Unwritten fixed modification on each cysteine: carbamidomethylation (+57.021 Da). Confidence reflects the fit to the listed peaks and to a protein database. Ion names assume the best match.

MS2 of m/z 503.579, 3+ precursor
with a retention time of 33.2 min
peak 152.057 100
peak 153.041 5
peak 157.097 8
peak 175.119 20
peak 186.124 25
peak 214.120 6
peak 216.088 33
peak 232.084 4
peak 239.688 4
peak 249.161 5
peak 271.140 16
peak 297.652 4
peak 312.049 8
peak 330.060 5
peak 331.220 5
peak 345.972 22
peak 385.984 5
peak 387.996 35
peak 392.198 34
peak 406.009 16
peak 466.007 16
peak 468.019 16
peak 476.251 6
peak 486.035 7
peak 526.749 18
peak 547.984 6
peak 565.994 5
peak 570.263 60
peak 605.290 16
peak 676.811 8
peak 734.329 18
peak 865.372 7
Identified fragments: 175.119 -> y1 +R; 331.220 -> y2 +R; 392.198 -> y6^2; 526.749 -> y9^2 +GPD; 570.263 -> y10^2 +S; 676.811 -> y12^2 +NV; 157.097 -> b2 +GV; 271.140 -> b3 +N
Assignment: GVNVSGPDGEHERR
Chance of being right: 99%
Mods: none | Calculated mass: 1507.7128 Da | Explained intensity: 31% | Bonds covered: 7 of 13 | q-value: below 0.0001 | Source protein: type I site-specific deoxyribonuclease (hsdR, Q5LPW4) | Organism: Ruegeria pomeroyi | Precursor neutral mass: 1507.715 Da

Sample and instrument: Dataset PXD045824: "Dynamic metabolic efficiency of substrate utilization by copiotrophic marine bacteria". Species in the dataset: Alteromonas macleodii and Ruegeria pomeroyi DSS-3. The sample: strain: DSS-3; material: cells; medium: glucose + acetate. Enzymatic digestion was performed using trypsin. The data come from Orbitrap Fusion.